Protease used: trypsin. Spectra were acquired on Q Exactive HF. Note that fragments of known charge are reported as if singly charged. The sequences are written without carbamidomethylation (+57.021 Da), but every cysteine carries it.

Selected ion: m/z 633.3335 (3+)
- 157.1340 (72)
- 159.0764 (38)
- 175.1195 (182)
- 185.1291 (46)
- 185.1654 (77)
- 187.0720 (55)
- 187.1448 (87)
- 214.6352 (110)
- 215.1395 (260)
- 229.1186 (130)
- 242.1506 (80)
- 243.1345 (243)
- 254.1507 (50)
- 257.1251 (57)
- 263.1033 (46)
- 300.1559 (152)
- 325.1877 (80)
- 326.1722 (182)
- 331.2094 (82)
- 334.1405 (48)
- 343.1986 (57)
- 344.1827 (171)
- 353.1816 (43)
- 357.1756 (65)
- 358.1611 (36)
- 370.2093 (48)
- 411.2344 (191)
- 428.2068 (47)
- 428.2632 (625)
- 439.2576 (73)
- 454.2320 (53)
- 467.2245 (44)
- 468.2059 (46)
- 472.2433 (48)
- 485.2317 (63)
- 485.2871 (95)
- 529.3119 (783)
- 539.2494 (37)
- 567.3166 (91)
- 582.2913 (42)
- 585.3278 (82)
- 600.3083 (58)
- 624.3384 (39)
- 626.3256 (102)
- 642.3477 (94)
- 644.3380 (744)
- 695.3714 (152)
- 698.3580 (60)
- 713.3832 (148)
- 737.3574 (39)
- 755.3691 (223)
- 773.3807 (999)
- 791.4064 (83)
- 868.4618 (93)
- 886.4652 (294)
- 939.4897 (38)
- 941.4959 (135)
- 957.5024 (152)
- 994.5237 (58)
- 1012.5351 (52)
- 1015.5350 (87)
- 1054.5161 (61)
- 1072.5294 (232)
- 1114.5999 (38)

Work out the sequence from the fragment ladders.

The neutral mass calculated from the precursor m/z 633.3335 and charge 3+ is 1896.979 Da.

Take water plus a proton (19.018) as the start and read the y series from the C-terminus:
y1 175.1195: +156.1017 = R
y ion 331.2094: +156.0899 = tentatively R, or G + V, order unknown
y ion 428.2632: +97.0538 = P
y ion 529.3119: +101.0487 = T
y ion 644.3380: +115.0261 = D
y ion 773.3807: +129.0427 = E
y ion 886.4652: +113.0845 = L/I
y ion 957.5024: +71.0372 = A
y ion 1072.5294: +115.0270 = D
What is left from the last y ion to MH+: 825.46 = residues not identified by this step

The b series is read from the N-terminus and starts from a proton (1.007):
b2 243.1345: +242.1272 = tentatively E + L/I, or K + N, order unknown
b3 344.1827: +101.0482 = T
b5 585.3278: +241.1451 = tentatively L/I + Q, order unknown
b6 642.3477: +57.0199 = G
b7 713.3832: +71.0355 = A
b9 941.4959: +228.1127 = tentatively D + L/I, or E + V, or M + P, order unknown
b10 1012.5351: +71.0392 = A

The complement of y 1072.5294 lies 113.08 from b 713.3832: L/I

These steps get as far as {242.1272}T{241.1451}GALDALEDTP{156.0899}R, leaving the gaps open. I and L are not distinguished.

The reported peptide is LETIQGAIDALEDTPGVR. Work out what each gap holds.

242.1272 Da is LE, whose residues add up to 242.127.
241.1451 Da is IQ, whose residues add up to 241.143.
156.0899 Da is GV, whose residues add up to 156.090.
Total: 1896.979 Da calculated, 1896.979 Da from the precursor.

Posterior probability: 99%
Interpreted peaks: 157.1340 internal AI-CO, 159.0764 internal DA-CO, 175.1195 y1, 185.1291 internal AI, 187.0720 internal DA, 214.6352 y4++, 215.1395 a2, 229.1186 internal ID, 242.1506 internal IQ, 243.1345 b2, 254.1507 internal PGV, 257.1251 internal QGA, 300.1559 internal AID, 325.1877 internal TIQ-H2O, 326.1722 b3-H2O, 331.2094 y3, 343.1986 internal TIQ, 344.1827 b3, 357.1756 internal GAID, 358.1611 internal LED, 370.2093 internal IQGA, 411.2344 y4-NH3, 428.2632 y4, 439.2576 b4-H2O, 472.2433 internal ETIQ, 529.3119 y5, 567.3166 b5-H2O, 585.3278 b5, 624.3384 b6-H2O, 626.3256 y6-H2O, 642.3477 b6, 644.3380 y6, 695.3714 b7-H2O, 713.3832 b7, 755.3691 y7-H2O, 773.3807 y7, 868.4618 y8-H2O, 886.4652 y8, 939.4897 y9-H2O, 941.4959 b9, 957.5024 y9, 994.5237 b10-H2O, 1012.5351 b10, 1054.5161 y10-H2O, 1072.5294 y10